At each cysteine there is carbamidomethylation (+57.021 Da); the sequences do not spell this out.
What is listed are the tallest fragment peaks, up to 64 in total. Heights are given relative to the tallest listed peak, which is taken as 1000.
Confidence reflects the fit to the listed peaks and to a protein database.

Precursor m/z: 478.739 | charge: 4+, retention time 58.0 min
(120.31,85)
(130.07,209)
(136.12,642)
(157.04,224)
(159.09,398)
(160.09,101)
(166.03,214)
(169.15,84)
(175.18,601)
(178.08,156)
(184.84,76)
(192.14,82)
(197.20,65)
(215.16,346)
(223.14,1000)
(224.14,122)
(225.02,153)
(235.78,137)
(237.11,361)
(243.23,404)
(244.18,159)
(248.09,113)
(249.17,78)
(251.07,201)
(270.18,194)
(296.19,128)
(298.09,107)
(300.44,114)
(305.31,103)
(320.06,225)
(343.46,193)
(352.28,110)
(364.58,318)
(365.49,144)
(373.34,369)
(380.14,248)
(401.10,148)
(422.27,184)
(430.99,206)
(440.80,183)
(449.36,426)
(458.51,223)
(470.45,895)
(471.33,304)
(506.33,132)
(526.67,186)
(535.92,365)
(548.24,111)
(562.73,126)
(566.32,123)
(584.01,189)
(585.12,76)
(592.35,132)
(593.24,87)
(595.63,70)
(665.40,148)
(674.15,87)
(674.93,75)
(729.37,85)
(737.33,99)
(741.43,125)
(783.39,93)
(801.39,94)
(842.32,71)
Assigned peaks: 175.18 is y1 +R; 373.34 is y5 2+; 320.06 is y7 3+ +PD; 535.92 is y8 2+ +L; 592.35 is y9 2+ +L; 674.15 is y10 2+ +Y; 251.07 is b2 +SY; 380.14 is b3 +E; 566.32 is b4 +W; 729.37 is b5 +Y; 842.32 is b6 +L; 548.24 is b4-H2O; 223.14 is a2; 136.12 is immonium Y; 159.09 is immonium W
Possible sequences:
  SYEWYLLPDEERRR 99%
Chemical formula: C86H126N24O26; Calculated mass: 1910.9275 Da; Explained intensity: 35%; Protein: Coproheme decarboxylase (chdC, A0QW25); Organism: Mycolicibacterium smegmatis; Measured neutral mass: 1910.927 Da; Residues the ladder does not order: S1-Y2, P8-D9, E10-R13

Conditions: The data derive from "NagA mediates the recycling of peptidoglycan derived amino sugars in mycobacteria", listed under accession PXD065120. The biological material was derived from Mycolicibacterium smegmatis. Sample conditions: material: whole cells; medium: Middlebrook 7H9; time: mid-exponential phase (OD600 0.8); genotype: wild type. Peptides were generated by digestion with trypsin. MS instrument: Orbitrap Fusion. Low-resolution MS/MS; allow 0.5 m/z on fragment masses.